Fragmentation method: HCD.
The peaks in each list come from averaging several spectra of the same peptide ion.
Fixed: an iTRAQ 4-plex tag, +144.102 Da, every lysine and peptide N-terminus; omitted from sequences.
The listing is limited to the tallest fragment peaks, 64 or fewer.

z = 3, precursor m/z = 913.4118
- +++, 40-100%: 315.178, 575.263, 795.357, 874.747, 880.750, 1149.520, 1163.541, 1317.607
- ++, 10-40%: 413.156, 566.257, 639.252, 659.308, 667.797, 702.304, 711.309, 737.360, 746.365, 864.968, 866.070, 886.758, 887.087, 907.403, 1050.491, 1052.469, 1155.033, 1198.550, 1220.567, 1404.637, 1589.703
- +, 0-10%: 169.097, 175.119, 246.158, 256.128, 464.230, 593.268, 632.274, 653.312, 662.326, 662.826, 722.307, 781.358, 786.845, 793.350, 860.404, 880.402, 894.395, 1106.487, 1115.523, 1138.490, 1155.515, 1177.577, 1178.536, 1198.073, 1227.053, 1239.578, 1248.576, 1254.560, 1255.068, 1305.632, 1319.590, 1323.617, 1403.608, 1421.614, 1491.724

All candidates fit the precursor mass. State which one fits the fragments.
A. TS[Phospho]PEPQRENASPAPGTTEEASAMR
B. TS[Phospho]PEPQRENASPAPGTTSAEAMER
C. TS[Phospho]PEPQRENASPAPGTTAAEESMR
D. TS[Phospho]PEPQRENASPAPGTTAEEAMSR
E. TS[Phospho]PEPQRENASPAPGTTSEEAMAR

D fits best. The number of matched b and y ions is 22 for A, 21 for B, 22 for C, 24 for D and 21 for E.

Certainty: 99%
Fragment annotation:
175.12,y1
464.23,y4
593.27,y5
722.31,y6
793.35,y7
894.40,y8
1052.47,y10
1220.57,y12
1317.61,y13
659.31,y13++
1404.64,y14
1050.49,y20++
1163.54,y22++
246.16,b1
413.16,b2
639.25,b4
1149.52,b8
575.26,b8++
632.27,b9++
667.80,b10++
1421.61,b11
711.31,b11++
1589.70,b13
795.36,b13++
1106.49,y21-NH3++
1155.03,y22-NH3++
315.18,b2-H3PO4
566.26,b8-H2O++
1323.62,b11-H3PO4
1403.61,b11-H2O
662.33,b11-H3PO4++
702.30,b11-H2O++
1491.72,b13-H3PO4
746.37,b13-H3PO4++
786.85,b13-NH3++
880.75,precursor-H3PO4+++
907.40,precursor-H2O+++
169.10,int(PA)
256.13,int(ASP)
737.36,int(PEPQRE)
662.83,b11-H3PO4++ isotope